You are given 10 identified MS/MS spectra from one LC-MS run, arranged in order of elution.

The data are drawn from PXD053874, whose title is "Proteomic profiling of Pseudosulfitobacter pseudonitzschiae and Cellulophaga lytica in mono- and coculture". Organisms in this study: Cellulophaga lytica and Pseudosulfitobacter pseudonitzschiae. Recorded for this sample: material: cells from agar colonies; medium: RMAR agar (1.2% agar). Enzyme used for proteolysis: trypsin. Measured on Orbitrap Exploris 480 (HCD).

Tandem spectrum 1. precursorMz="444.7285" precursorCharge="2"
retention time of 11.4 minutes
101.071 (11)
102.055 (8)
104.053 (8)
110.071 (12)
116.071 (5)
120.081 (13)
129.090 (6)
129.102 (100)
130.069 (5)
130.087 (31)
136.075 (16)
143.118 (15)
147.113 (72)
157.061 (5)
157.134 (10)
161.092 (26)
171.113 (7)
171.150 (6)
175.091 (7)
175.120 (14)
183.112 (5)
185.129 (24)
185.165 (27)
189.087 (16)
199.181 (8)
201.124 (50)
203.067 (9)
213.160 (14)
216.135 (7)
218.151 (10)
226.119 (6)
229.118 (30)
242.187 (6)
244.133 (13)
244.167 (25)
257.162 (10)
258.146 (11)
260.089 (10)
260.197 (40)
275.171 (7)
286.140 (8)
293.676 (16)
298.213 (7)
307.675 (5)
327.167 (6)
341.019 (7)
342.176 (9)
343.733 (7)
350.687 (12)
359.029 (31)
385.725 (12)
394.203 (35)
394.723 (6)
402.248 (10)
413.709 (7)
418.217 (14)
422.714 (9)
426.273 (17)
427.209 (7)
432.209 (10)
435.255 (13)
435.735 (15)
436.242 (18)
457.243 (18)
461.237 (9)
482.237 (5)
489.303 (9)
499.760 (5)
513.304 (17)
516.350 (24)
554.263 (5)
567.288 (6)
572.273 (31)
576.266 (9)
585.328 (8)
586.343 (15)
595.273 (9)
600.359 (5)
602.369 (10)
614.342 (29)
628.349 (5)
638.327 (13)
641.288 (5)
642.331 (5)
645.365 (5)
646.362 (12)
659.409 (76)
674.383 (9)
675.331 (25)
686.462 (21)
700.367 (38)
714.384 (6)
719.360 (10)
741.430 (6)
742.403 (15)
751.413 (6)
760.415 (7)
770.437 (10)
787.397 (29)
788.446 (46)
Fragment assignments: 147.11 is y1 +K; 457.24 is y3 +YF; 572.27 is y4 +D; 700.37 is y5 +K; 350.69 is y5(2+); 787.40 is y6 +S; 394.20 is y6(2+); 189.09 is b2 +TS; 432.21 is b4 +KD; 595.27 is b5 +Y; 129.10 is y1-H2O; 130.09 is y1-NH3; 554.26 is y4-H2O; 342.18 is y5-NH3(2+); 161.09 is a2; 120.08 is imm(F); 136.08 is imm(Y)
Call: TSKDYFK
Estimated confidence: confident
Monoisotopic mass: 887.4389 Da

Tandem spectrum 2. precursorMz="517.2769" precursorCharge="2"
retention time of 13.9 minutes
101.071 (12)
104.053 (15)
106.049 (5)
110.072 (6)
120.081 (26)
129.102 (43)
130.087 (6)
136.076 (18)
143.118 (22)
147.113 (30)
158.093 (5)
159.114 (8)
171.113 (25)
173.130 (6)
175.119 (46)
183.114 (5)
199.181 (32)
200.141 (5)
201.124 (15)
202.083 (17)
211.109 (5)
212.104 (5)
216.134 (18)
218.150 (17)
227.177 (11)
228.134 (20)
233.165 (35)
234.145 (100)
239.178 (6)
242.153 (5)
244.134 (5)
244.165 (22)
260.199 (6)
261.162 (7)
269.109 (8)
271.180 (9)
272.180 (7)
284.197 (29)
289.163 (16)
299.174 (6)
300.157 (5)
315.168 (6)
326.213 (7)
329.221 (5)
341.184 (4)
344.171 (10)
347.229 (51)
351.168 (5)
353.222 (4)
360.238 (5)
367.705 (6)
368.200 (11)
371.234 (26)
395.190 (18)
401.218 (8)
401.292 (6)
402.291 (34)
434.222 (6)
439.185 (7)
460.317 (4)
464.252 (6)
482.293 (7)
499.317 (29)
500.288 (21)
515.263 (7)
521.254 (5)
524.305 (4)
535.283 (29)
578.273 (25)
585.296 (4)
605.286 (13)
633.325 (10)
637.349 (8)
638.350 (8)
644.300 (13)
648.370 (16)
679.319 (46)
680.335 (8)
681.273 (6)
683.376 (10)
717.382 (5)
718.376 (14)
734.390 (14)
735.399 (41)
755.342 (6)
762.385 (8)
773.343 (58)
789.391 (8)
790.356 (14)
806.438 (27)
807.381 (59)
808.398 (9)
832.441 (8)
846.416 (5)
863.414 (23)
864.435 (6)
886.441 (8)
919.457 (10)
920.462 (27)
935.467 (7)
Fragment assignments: 175.12 is y1 +R; 434.22 is y3 +MQ; 521.25 is y4 +S; 578.27 is y5 +G; 679.32 is y6 +T; 807.38 is y7 +Q; 920.46 is y8 +L; 227.18 is b2 +IL; 158.09 is y1-NH3; 790.36 is y7-NH3; 395.19 is y7-H2O(2+); 199.18 is a2; 101.07 is imm(Q); 104.05 is imm(M)
Call: ILQTGSMQR
Estimated confidence: confident
Monoisotopic mass: 1032.5386 Da
Probably co-isolated: LNASIATTSR/2 at m/z 517.29, with 228.13 is b2; 299.17 is b3; 535.28 is y5; 648.37 is y6; 735.40 is y7; 806.44 is y8

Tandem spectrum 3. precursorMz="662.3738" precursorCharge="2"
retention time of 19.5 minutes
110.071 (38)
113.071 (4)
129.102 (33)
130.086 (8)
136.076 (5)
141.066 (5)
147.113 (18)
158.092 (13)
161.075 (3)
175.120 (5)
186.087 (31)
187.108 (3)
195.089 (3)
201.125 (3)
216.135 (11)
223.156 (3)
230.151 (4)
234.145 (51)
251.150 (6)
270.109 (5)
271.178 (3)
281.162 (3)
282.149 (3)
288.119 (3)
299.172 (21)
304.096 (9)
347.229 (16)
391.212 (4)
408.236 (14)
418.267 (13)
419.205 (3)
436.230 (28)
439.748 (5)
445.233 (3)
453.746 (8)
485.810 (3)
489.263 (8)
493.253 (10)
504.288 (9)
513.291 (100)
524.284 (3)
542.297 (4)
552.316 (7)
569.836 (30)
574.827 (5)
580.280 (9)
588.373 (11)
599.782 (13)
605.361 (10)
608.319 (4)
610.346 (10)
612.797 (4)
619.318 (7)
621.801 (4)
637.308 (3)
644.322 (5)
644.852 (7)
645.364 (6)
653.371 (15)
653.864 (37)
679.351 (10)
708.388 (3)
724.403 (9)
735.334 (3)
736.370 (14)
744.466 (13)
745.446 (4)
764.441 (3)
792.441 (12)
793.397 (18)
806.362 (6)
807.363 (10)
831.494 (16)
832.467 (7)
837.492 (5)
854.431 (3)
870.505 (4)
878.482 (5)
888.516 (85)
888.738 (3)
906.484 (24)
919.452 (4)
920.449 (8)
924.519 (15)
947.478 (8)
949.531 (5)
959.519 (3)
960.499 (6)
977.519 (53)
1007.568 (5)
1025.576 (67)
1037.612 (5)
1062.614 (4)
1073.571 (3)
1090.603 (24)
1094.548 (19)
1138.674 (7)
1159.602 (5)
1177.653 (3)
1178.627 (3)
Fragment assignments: 147.11 is y1 +K; 234.15 is y2 +S; 347.23 is y3 +I; 418.27 is y4 +A; 588.37 is y6 +GL; 744.47 is y8 +GV; 831.49 is y9 +S; 888.52 is y10 +G; 1025.58 is y11 +H; 513.29 is y11(2+); 569.84 is y12(2+) +L; 186.09 is b2 +NA; 299.17 is b3 +L; 436.23 is b4 +H; 493.25 is b5 +G; 580.28 is b6 +S; 637.31 is b7 +G; 736.37 is b8 +V; 793.40 is b9 +G; 906.48 is b10 +L; 453.75 is b10(2+); 977.52 is b11 +A; 489.26 is b11(2+); 1090.60 is b12 +I; 129.10 is y1-H2O; 130.09 is y1-NH3; 216.14 is y2-H2O; 870.51 is y10-H2O; 1007.57 is y11-H2O; 504.29 is y11-H2O(2+); 281.16 is b3-H2O; 282.15 is b3-NH3; 419.21 is b4-NH3; 445.23 is b10-NH3(2+); 960.50 is b11-NH3; 1073.57 is b12-NH3; 158.09 is a2; 271.18 is a3; 408.24 is a4; 878.48 is a10; 1062.61 is a12; 653.37 is prec-H2O(2+); 653.86 is prec-NH3(2+); 195.09 is int. HG; 201.13 is int. IS; 223.16 is int. LH-CO; 251.15 is int. LH; 110.07 is imm(H)
Call: NALHGSGVGLAISK
Estimated confidence: confident
Monoisotopic mass: 1322.7306 Da

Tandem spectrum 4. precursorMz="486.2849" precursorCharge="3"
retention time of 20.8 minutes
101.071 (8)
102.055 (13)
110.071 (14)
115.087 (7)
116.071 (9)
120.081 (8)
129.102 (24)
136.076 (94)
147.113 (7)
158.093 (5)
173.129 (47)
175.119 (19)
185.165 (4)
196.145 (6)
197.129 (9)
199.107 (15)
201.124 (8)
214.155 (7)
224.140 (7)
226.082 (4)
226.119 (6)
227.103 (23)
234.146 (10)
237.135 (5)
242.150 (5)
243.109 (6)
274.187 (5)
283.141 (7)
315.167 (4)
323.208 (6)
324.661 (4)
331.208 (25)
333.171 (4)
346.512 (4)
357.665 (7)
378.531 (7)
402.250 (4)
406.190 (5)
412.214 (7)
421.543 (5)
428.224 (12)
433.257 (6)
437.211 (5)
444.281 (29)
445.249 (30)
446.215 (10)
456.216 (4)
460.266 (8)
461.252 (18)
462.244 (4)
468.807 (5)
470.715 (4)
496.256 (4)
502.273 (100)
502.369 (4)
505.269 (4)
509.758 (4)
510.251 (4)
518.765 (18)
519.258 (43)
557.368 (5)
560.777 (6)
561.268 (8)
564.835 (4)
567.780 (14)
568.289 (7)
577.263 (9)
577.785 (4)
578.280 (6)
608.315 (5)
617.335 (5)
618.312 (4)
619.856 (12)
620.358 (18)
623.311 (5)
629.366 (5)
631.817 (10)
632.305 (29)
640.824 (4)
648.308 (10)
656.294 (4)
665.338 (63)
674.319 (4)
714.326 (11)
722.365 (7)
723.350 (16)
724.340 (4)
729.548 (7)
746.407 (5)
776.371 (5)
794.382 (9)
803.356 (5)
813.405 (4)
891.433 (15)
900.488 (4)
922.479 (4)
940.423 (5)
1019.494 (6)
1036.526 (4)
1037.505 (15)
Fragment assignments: 147.11 is y1 +K; 234.15 is y2 +S; 444.28 is y4 +PL; 557.37 is y5 +I; 564.84 is y10(2+); 201.12 is b2 +SL; 900.49 is b8; 129.10 is y1-H2O; 619.86 is y11-H2O(2+); 620.36 is y11-NH3(2+); 173.13 is a2; 101.07 is imm(Q)
Call: SLQDKTQVIPLSK
Estimated confidence: probable
Monoisotopic mass: 1455.8297 Da
Probably co-isolated: QLVHFDKADPEYGNGVR/4 at m/z 487.00, with 175.12 is y1; 242.15 is b2; 274.19 is y2; 331.21 is y3; 445.25 is y4; 502.27 is y5; 665.34 is y6; 794.38 is y7; 891.43 is y8

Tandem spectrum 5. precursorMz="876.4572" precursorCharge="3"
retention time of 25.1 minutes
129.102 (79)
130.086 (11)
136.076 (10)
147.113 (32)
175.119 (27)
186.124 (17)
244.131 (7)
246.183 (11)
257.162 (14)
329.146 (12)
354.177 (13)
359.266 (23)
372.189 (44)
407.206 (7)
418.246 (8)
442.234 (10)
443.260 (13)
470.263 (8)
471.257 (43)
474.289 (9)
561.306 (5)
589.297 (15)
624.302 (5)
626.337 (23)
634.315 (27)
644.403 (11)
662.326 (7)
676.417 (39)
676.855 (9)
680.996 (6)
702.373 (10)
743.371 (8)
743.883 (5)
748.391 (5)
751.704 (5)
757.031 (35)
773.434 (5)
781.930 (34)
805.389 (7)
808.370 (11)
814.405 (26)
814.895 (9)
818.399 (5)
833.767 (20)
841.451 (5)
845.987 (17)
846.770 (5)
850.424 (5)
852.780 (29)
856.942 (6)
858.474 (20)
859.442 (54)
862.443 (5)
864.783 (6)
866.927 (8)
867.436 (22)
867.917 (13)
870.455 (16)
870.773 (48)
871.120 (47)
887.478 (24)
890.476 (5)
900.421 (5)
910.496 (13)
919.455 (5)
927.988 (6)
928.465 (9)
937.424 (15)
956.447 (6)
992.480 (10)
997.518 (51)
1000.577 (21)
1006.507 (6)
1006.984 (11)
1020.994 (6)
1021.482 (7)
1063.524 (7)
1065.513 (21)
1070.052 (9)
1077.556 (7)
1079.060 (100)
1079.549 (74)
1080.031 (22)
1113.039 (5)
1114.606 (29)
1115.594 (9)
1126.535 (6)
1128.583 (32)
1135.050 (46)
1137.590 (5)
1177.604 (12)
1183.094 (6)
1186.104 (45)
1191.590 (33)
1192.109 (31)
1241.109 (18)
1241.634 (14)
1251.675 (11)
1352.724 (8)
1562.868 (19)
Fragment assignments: 147.11 is y1 +K; 246.18 is y2 +V; 359.27 is y3 +L; 474.29 is y4 +D; 644.40 is y6 +GI; 773.43 is y7 +E; 887.48 is y8 +N; 1000.58 is y9 +I; 1114.61 is y10 +N; 1251.68 is y11 +H; 626.34 is y11(2+); 1352.72 is y12 +T; 676.86 is y12(2+); 1562.87 is y14 +PL; 781.93 is y14(2+); 845.99 is y15(2+) +K; 910.50 is y16(2+) +E; 997.52 is y17(2+) +C[+71.0371]; 1079.06 is y18(2+) +Y; 1128.58 is y19(2+) +V; 1186.10 is y20(2+) +D; 833.77 is y21(3+) +K; 852.78 is y22(3+) +G; 257.16 is b3 +AGK; 372.19 is b4 +D; 471.26 is b5 +V; 634.32 is b6 +Y; 808.37 is b7 +C[+71.0371]; 937.42 is b8 +E; 1065.51 is b9 +K; 814.41 is b14(2+); 992.48 is b17(2+) +INE; 1020.99 is b18(2+) +G; 1077.56 is b19(2+) +I; 1135.05 is b20(2+) +D; 1191.59 is b21(2+) +L; 1241.11 is b22(2+) +V; 129.10 is y1-H2O; 130.09 is y1-NH3; 1070.05 is y18-H2O(2+); 1177.60 is y20-NH3(2+); 1241.63 is y21-NH3(2+); 354.18 is b4-H2O; 805.39 is b14-H2O(2+); 862.44 is b15-NH3(2+); 919.46 is b16-NH3(2+); 1126.54 is b20-NH3(2+); 1183.09 is b21-NH3(2+); 443.26 is a5; 870.46 is prec-H2O(3+); 870.77 is prec-NH3(3+); 186.12 is int. GK; 244.13 is int. KD; 136.08 is imm(Y)
Call: AGKDVYC[+71.0371]EKPLTHNINEGIDLVK
Estimated confidence: probable

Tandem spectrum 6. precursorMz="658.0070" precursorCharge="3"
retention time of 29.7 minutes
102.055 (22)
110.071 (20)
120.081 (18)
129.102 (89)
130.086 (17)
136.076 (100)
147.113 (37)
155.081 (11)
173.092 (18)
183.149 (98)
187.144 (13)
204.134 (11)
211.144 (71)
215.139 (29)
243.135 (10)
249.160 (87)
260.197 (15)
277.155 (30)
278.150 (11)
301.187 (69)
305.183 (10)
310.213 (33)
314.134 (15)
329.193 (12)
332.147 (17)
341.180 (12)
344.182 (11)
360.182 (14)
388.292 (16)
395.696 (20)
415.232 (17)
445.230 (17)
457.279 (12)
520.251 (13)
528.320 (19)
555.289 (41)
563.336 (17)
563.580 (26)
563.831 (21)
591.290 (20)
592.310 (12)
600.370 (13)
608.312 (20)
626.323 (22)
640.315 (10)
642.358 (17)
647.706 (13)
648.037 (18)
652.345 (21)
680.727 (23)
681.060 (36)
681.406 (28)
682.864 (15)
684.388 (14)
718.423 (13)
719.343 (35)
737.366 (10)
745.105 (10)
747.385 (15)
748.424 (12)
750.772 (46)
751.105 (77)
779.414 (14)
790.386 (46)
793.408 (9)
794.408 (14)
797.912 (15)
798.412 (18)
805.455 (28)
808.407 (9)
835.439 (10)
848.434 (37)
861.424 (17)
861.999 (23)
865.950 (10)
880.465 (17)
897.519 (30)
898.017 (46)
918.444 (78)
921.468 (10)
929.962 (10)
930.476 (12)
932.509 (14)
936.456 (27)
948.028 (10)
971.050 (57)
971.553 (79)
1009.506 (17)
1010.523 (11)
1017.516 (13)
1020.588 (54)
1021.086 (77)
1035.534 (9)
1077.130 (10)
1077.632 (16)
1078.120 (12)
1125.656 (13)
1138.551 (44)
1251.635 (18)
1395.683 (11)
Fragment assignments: 147.11 is y1 +K; 204.13 is y2 +G; 301.19 is y3 +P; 415.23 is y4 +N; 528.32 is y5 +L; 642.36 is y6 +N; 779.41 is y7 +H; 880.47 is y8 +T; 1009.51 is y9 +E; 1138.55 is y10 +E; 1251.64 is y11 +I; 626.32 is y11(2+); 682.86 is y12(2+) +L; 747.39 is y13(2+) +E; 797.91 is y14(2+) +T; 848.43 is y15(2+) +T; 929.96 is y16(2+) +Y; 277.16 is b2 +IY; 129.10 is y1-H2O; 130.09 is y1-NH3; 249.16 is a2; 314.13 is int. TTE-H2O; 332.15 is int. TTE; 344.18 is int. TEL; 445.23 is int. TTEL; 102.06 is imm(E); 110.07 is imm(H); 136.08 is imm(Y); 798.41 is y14(2+) M+1
Call: IYTTELIEETHNLNPGK
Estimated confidence: confident
Monoisotopic mass: 1970.9949 Da

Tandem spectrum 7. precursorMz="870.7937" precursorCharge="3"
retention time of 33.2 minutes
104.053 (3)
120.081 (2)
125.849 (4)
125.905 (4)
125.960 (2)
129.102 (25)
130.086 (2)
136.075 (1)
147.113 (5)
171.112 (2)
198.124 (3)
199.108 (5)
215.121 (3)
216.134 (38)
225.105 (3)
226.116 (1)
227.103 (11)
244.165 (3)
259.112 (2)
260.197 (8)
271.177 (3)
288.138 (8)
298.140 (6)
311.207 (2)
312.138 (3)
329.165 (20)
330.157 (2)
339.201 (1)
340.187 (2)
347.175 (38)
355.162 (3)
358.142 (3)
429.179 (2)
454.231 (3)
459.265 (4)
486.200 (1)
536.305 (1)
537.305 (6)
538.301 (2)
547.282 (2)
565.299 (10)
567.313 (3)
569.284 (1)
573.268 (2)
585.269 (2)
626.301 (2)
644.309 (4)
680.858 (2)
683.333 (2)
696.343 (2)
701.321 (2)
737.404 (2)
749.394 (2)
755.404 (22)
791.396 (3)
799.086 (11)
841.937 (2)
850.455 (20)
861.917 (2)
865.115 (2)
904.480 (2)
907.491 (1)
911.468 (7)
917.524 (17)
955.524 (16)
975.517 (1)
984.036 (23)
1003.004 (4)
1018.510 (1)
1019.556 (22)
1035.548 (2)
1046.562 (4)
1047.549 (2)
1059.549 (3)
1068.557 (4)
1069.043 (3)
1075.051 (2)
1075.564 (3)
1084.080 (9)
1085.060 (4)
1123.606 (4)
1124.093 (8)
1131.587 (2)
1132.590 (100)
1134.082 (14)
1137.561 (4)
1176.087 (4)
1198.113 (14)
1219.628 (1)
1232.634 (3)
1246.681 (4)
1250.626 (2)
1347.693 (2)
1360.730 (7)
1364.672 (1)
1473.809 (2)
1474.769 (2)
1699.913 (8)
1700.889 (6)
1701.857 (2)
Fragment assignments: 147.11 is y1 +K; 260.20 is y2 +L; 536.31 is y4 +FE; 917.52 is y7 +PQR; 459.27 is y7(2+); 1046.56 is y8 +E; 1246.68 is y10 +LS; 1360.73 is y11 +N; 680.86 is y11(2+); 1473.81 is y12 +I; 737.40 is y12(2+); 1699.91 is y14 +PE; 850.46 is y14(2+); 955.52 is y16(2+) +PL; 984.04 is y17(2+) +G; 1019.56 is y18(2+) +A; 1084.08 is y19(2+) +E; 1132.59 is y20(2+) +P; 755.40 is y20(3+); 1198.11 is y21(2+) +M; 799.09 is y21(3+); 216.13 is b2 +SK; 347.18 is b3 +M; 573.27 is b5 +PE; 644.31 is b6 +A; 701.32 is b7 +G; 911.47 is b9 +PL; 1137.56 is b11 +PE; 569.28 is b11(2+); 1364.67 is b13 +IN; 1176.09 is b21(2+); 1232.63 is b22(2+) +L; 129.10 is y1-H2O; 130.09 is y1-NH3; 841.94 is y14-NH3(2+); 975.52 is y17-NH3(2+); 1075.56 is y19-NH3(2+); 1123.61 is y20-H2O(2+); 1124.09 is y20-NH3(2+); 198.12 is b2-H2O; 199.11 is b2-NH3; 329.17 is b3-H2O; 626.30 is b6-H2O; 865.12 is prec-NH3(3+); 227.10 is int. PE; 298.14 is int. PEA; 339.20 is int. AGPL; 340.19 is int. LPE; 355.16 is int. EPQ; 358.14 is int. MPE; 429.18 is int. MPEA; 454.23 is int. PEIN; 565.30 is int. PEAGPL; 567.31 is int. PEINL; 104.05 is imm(M); 120.08 is imm(F)
Call: SKMPEAGPLPEINLSEPQRFELK
Estimated confidence: confident
Monoisotopic mass: 2609.3523 Da

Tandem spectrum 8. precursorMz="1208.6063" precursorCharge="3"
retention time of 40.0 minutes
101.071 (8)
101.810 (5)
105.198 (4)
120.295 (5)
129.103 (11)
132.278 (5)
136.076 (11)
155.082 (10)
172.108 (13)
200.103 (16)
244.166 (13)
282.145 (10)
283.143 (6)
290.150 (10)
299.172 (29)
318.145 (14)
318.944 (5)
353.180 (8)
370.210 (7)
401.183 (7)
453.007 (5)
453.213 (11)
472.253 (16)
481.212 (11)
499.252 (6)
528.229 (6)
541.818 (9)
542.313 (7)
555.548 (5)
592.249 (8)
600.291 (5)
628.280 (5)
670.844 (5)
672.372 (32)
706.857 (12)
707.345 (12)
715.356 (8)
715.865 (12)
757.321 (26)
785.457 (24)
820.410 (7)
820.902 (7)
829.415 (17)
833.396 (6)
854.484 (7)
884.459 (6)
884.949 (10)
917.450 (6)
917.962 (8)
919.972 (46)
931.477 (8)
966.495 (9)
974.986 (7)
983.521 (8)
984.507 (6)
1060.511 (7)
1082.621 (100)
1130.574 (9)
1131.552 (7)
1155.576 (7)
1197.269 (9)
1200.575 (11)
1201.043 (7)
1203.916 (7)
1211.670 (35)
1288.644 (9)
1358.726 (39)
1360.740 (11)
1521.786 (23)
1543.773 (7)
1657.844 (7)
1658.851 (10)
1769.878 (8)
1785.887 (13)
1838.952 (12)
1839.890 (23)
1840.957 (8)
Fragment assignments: 244.17 is y2 +PK; 472.25 is y4 +NN; 672.37 is y6 +SL; 785.46 is y7 +I; 1082.62 is y10 +PTV; 541.82 is y10(2+); 1211.67 is y11 +E; 1358.73 is y12 +F; 1521.79 is y13 +Y; 1838.95 is y16 +PGY; 919.97 is y16(2+); 200.10 is b2 +QA; 299.17 is b3 +V; 370.21 is b4 +A; 499.25 is b5 +E; 854.48 is b9; 983.52 is b10 +E; 1130.57 is b11 +F; 715.36 is b15(2+); 1657.84 is b17 +LD; 829.42 is b17(2+); 1785.89 is b18 +Q; 129.10 is y1-H2O; 974.99 is y17-H2O(2+); 282.15 is b3-NH3; 353.18 is b4-NH3; 966.50 is b10-NH3; 670.84 is b14-H2O(2+); 706.86 is b15-NH3(2+); 820.41 is b17-H2O(2+); 820.90 is b17-NH3(2+); 101.07 is a1; 172.11 is a2; 155.08 is int. PG; 283.14 is int. QPG; 318.15 is int. PGY; 481.21 is int. PGYY; 628.28 is int. PGYYF; 757.32 is int. PGYYFE; 136.08 is imm(Y); 1658.85 is b17 M+1
Call: QAVAEGGKIEFGGNALDQPGYYFEPTVISLNNPK
Estimated confidence: confident
Monoisotopic mass: 3622.7944 Da

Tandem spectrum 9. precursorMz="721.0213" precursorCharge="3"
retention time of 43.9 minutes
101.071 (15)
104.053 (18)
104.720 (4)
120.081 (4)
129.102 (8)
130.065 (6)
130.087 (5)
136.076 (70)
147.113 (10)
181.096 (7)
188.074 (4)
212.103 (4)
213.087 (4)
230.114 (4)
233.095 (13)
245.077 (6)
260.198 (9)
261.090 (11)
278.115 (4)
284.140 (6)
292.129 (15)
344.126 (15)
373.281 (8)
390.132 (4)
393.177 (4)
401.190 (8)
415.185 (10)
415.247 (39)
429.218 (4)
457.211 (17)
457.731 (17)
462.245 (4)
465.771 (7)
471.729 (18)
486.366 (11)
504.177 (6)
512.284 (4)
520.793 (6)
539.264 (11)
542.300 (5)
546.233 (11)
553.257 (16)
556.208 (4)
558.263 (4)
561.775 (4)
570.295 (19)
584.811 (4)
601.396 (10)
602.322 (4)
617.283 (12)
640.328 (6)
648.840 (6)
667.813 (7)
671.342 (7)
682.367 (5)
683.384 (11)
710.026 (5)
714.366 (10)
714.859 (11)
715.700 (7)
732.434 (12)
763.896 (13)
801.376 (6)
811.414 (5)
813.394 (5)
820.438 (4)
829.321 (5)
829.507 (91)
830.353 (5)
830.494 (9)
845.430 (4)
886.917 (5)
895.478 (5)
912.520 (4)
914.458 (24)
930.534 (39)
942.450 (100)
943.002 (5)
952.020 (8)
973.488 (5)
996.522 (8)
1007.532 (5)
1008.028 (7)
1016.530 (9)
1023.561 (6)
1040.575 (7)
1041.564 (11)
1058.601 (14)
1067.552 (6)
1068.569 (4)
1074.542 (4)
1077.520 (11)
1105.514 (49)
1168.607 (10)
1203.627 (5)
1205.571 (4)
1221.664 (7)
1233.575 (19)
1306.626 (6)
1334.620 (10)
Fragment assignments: 462.25 is y3 +TWR; 895.48 is y7; 996.52 is y8 +T; 1067.55 is y9 +A; 1168.61 is y10 +T; 584.81 is y10(2+); 648.84 is y11(2+) +Q; 714.37 is y12(2+) +M; 763.90 is y13(2+) +V; 820.44 is y14(2+) +I; 245.08 is b2 +ED; 640.33 is y11-NH3(2+); 390.13 is b3-H2O; 504.18 is b4-H2O; 101.07 is imm(Q); 104.05 is imm(M); 120.08 is imm(F); 136.08 is imm(Y)
Call: EDYNIVMQTATSAFKTWR
Estimated confidence: confident
Monoisotopic mass: 2160.0310 Da

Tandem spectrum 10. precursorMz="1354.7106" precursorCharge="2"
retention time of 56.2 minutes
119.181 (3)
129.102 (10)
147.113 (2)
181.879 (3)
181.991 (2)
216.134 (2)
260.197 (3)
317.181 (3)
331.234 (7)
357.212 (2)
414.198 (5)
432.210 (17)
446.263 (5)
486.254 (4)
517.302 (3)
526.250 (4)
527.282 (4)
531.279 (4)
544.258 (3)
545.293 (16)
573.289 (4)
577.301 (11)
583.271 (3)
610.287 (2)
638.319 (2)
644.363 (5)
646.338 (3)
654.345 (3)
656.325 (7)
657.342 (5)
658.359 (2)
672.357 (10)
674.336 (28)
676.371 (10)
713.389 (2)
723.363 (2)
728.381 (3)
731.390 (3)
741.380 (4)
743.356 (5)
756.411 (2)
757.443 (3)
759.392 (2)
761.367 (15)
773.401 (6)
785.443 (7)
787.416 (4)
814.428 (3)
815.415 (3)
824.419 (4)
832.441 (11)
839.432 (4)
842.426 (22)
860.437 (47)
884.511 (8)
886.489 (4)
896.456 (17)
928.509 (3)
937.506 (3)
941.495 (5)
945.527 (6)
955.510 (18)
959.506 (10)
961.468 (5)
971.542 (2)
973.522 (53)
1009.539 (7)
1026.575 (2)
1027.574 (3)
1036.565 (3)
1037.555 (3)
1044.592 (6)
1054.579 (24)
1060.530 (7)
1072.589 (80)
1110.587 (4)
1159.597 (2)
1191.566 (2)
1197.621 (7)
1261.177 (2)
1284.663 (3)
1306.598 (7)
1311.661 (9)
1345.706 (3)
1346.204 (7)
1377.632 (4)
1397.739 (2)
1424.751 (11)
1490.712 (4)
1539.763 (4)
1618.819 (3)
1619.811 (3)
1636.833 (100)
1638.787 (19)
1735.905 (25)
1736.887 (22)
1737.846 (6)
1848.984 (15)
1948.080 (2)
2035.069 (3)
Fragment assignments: 147.11 is y1 +K; 260.20 is y2 +I; 331.23 is y3 +A; 446.26 is y4 +D; 577.30 is y5 +M; 676.37 is y6 +V; 839.43 is y7 +Y; 896.46 is y8 +G; 1009.54 is y9 +L; 1110.59 is y10 +T; 1197.62 is y11 +S; 1311.66 is y12 +N; 1424.75 is y13 +I; 1539.76 is y14 +D; 1636.83 is y15 +P; 1735.91 is y16 +V; 1848.98 is y17 +I; 2035.07 is y19 +SV; 317.18 is b3 +TSK; 432.21 is b4 +D; 545.29 is b5 +L; 674.34 is b6 +E; 761.37 is b7 +S; 860.44 is b8 +V; 973.52 is b9 +I; 1072.59 is b10 +V; 1284.66 is b12 +PD; 129.10 is y1-H2O; 658.36 is y6-H2O; 1618.82 is y15-H2O; 1619.81 is y15-NH3; 414.20 is b4-H2O; 527.28 is b5-H2O; 743.36 is b7-H2O; 842.43 is b8-H2O; 955.51 is b9-H2O; 1054.58 is b10-H2O; 517.30 is a5; 646.34 is a6; 832.44 is a8; 945.53 is a9; 1044.59 is a10; 1345.71 is prec-H2O(2+); 1346.20 is prec-NH3(2+); 216.13 is int. SK; 357.21 is int. KDL; 486.25 is int. KDLE
Call: TSKDLESVIVPDINSTLGYVMDAIK
Estimated confidence: confident
Monoisotopic mass: 2707.3990 Da